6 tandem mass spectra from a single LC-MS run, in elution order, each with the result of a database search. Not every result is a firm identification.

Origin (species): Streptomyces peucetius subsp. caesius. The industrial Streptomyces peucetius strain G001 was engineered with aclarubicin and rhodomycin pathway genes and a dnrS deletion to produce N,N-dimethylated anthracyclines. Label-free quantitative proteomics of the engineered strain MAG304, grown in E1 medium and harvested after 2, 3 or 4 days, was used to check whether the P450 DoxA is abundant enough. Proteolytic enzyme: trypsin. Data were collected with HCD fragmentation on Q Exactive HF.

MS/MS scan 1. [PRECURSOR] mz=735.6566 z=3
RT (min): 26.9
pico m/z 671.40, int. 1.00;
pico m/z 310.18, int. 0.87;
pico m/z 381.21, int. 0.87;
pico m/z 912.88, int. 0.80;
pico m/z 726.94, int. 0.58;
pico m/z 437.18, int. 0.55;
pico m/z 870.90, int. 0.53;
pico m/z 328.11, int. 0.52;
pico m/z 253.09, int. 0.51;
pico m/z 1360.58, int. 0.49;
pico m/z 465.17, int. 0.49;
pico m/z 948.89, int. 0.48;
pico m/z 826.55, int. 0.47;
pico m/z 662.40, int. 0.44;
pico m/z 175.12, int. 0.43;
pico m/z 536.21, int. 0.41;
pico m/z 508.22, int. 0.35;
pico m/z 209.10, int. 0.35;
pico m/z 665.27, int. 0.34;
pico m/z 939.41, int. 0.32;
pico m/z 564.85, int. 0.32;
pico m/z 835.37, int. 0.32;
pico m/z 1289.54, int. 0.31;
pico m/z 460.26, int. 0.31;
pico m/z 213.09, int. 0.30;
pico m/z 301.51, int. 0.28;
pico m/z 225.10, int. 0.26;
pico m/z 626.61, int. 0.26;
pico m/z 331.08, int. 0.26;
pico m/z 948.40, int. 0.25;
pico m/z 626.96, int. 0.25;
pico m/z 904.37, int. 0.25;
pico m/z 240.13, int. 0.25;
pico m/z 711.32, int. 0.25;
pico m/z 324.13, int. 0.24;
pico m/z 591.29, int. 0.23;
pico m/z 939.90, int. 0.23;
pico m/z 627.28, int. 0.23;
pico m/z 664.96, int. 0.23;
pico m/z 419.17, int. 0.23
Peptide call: PDDHAEETEQRWGGTDAYK - 0.90
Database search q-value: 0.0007
Specificity: one end was not made by the enzyme
Order taken from the database: P1-D2, E6-E9, Q10-W12, G13-D16, Y18-K19
Peaks accounted for: 310.18 (y2+) | 381.21 (y3+) | 912.88 (b16++) | 437.18 (a4+) | 870.90 (y15++) | 328.11 (b3+) | 253.09 (int(DH)) | 465.17 (b4+) | 536.21 (b5+) | 508.22 (a5+) | 209.10 (int(HA)) | 939.41 (y16++) | 835.37 (y14++) | 213.09 (b2+) | 225.10 (int(DH-CO)) | 948.40 (b17++) | 904.37 (b16-NH3++) | 711.32 (y7+) | 324.13 (b6-H2O++) | 591.29 (y10++) | 939.90 (b17-NH3++) | 664.96 (y17+++)

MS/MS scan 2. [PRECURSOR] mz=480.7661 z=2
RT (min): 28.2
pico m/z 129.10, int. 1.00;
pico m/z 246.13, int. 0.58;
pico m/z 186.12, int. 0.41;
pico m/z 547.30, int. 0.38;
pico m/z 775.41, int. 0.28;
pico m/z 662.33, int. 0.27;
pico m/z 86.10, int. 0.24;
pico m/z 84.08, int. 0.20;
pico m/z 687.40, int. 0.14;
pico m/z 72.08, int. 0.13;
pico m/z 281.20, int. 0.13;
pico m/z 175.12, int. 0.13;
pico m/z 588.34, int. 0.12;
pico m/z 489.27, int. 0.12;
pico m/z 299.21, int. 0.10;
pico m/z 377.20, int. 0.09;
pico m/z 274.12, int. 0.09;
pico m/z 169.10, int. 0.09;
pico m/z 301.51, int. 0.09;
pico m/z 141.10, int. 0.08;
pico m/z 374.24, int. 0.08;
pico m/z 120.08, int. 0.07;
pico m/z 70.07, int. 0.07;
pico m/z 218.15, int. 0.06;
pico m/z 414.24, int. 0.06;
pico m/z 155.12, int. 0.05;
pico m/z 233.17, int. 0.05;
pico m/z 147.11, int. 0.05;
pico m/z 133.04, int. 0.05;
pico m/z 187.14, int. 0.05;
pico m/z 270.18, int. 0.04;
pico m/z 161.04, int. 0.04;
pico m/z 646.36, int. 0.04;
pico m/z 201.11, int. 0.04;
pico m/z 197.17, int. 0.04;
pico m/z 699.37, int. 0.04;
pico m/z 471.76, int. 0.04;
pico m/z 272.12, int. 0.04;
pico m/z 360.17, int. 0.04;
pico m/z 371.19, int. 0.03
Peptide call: C(+57.02)IVVN(+0.98)GVAK - 0.90
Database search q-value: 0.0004
Order taken from the database: C1-I2, G6-V7
Peaks accounted for: 129.10 (y1-H2O+) | 246.13 (a2+) | 86.10 (imm. L/I) | 84.08 (imm. K-NH3) | 687.40 (y7+) | 72.08 (imm. V) | 588.34 (y6+) | 489.27 (y5+) | 299.21 (y3-H2O+) | 274.12 (b2+) | 374.24 (y4+) | 218.15 (y2+) | 147.11 (y1+) | 133.04 (a1+) | 272.12 (int(VN(+0.98)G))

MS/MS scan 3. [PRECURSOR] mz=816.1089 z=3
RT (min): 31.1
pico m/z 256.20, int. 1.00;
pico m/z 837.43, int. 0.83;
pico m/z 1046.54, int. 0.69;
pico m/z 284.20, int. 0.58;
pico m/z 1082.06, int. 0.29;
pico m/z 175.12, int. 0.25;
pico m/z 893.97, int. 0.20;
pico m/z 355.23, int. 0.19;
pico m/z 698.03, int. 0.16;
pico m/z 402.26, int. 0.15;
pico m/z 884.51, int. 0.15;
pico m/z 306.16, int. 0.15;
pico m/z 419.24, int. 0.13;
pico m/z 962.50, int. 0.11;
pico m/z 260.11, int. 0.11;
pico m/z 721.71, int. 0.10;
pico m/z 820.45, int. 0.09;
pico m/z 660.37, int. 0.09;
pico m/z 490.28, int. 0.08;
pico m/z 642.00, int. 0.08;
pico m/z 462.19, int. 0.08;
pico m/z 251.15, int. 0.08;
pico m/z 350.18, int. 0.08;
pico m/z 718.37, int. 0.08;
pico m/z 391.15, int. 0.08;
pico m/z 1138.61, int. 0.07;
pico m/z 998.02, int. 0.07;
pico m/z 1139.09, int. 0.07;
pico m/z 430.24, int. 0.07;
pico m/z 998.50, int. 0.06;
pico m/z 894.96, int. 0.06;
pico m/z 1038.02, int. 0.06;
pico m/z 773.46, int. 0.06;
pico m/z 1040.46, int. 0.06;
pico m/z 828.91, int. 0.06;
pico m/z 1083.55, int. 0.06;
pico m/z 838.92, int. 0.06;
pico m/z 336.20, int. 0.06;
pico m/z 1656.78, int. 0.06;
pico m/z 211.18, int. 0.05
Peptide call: (+57.02)-LLAPAHLPQEQSQRPGHVPSAR - 0.35
Peaks accounted for: 256.20 (a2+) | 837.43 (y15++) | 1046.54 (y19++) | 284.20 (b2+) | 1082.06 (y20++) | 175.12 (y1+) | 893.97 (y16++) | 355.23 (b3+) | 698.03 (y19+++) | 306.16 (int(PAH)) | 419.24 (int(PAHL)) | 962.50 (y17++) | 721.71 (y20+++) | 820.45 (y8+) | 251.15 (int(HL)) | 1138.61 (y21++) | 998.02 (y18++) | 430.24 (y4+) | 1038.02 (y19-NH3++) | 828.91 (y15-NH3++)

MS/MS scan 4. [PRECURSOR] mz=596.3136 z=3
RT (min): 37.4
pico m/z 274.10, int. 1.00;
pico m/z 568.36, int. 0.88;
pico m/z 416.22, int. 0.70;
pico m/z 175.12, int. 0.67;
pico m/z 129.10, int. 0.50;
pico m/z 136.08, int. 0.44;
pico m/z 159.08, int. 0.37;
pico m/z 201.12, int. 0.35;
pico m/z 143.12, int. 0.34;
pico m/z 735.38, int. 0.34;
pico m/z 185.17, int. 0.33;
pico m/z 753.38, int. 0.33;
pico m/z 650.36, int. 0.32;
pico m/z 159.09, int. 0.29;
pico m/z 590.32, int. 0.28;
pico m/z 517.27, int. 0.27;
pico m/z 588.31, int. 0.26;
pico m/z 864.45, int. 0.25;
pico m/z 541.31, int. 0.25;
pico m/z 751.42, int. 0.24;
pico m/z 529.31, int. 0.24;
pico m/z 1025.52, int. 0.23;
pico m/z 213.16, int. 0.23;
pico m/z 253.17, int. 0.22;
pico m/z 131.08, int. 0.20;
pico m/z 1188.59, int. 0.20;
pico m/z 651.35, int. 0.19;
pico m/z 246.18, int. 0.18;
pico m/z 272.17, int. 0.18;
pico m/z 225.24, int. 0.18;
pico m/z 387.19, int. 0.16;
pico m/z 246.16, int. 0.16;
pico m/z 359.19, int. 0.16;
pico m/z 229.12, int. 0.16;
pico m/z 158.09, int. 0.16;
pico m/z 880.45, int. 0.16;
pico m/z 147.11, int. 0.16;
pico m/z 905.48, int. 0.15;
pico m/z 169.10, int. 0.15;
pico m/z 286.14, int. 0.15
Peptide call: TGDIVLYSK(+57.02)YGGTEVK - 0.75
Peaks accounted for: 274.10 (b3+) | 129.10 (y1-H2O+) | 136.08 (imm. Y) | 159.08 (b2+) | 735.38 (y7-H2O+) | 753.38 (y7+) | 590.32 (y6+) | 1025.52 (y9+) | 131.08 (a2+) | 1188.59 (y10+) | 651.35 (y11++) | 246.18 (y2+) | 387.19 (b4+) | 359.19 (a4+) | 147.11 (y1+) | 286.14 (int(GDI))

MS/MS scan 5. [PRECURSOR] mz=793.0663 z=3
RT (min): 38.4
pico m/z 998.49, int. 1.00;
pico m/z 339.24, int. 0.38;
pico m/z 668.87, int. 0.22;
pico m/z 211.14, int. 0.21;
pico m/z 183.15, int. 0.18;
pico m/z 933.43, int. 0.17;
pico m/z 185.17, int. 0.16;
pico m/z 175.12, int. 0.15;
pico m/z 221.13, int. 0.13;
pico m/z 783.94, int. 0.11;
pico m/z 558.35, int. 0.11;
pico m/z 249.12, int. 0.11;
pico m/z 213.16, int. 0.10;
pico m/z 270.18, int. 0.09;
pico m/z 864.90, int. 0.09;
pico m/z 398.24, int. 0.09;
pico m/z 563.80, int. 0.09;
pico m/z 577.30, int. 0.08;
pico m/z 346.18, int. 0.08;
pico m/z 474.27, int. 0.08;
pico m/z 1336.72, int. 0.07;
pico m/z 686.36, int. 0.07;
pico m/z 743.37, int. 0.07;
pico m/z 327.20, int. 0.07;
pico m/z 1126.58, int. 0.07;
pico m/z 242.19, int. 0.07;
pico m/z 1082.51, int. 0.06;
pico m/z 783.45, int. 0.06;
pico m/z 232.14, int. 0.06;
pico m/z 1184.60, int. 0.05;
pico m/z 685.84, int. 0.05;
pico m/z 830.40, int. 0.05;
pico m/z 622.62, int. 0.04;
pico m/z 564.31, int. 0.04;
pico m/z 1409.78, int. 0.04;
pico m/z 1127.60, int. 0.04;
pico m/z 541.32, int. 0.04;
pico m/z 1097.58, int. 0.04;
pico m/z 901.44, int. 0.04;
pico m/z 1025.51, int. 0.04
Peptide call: LVNAIHNEDTLAQYYNEGRR selected as M+1 - 0.90
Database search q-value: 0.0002
Protein: Argininosuccinate synthase (argG, A0ABY6IEV7)
Species: Streptomyces peucetius
Order taken from the database: L1-V2, N7-E8, T10-R19
Peaks accounted for: 933.43 (y15++) | 185.17 (a2+) | 175.12 (y1+) | 213.16 (b2+) | 864.90 (y14++) | 398.24 (b4+) | 743.37 (y12++) | 327.20 (b3+) | 1082.51 (y18++) | 685.84 (y11++)

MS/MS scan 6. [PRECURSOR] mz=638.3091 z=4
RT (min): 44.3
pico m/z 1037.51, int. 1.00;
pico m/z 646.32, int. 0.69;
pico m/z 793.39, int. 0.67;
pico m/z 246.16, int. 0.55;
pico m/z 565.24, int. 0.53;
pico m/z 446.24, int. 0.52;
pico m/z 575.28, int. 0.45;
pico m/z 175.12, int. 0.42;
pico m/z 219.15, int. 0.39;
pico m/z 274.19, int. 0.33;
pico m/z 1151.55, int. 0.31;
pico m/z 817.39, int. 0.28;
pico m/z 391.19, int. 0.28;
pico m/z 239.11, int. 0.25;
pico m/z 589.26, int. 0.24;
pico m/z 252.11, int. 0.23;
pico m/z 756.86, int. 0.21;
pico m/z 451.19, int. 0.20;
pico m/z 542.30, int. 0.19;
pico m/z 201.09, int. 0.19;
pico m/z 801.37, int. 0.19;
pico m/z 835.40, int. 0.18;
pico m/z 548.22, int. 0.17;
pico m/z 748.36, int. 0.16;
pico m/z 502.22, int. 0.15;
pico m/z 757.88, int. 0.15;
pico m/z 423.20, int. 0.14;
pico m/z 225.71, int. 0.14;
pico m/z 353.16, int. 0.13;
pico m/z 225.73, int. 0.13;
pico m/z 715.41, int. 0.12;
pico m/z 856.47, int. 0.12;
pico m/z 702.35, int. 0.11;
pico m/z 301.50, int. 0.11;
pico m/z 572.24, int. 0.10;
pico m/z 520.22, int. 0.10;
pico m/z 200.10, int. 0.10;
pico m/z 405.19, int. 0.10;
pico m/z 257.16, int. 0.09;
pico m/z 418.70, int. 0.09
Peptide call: FVKGNSDSLPDTHNPFFAEAEAR selected as M+1 - 0.99
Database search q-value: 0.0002
Protein: Acetyl-CoA C-acetyltransferase (OGH68_14165, A0ABY6I6G3)
Species: Streptomyces peucetius
Order taken from the database: F1-D7, P10-H13, P15-F16, A20-E21
Peaks accounted for: 1037.51 (y9+) | 646.32 (y6+) | 793.39 (y7+) | 246.16 (y2+) | 565.24 (int(PDTHN)) | 446.24 (y4+) | 575.28 (y5+) | 175.12 (y1+) | 219.15 (a2+) | 1151.55 (y10+) | 817.39 (b8-H2O+) | 239.11 (int(TH)) | 252.11 (int(HN)) | 756.86 (b14++) | 451.19 (int(PDTH)) | 201.09 (int(AE)) | 801.37 (y14++) | 835.40 (b8+) | 748.36 (b7+) | 353.16 (int(THN))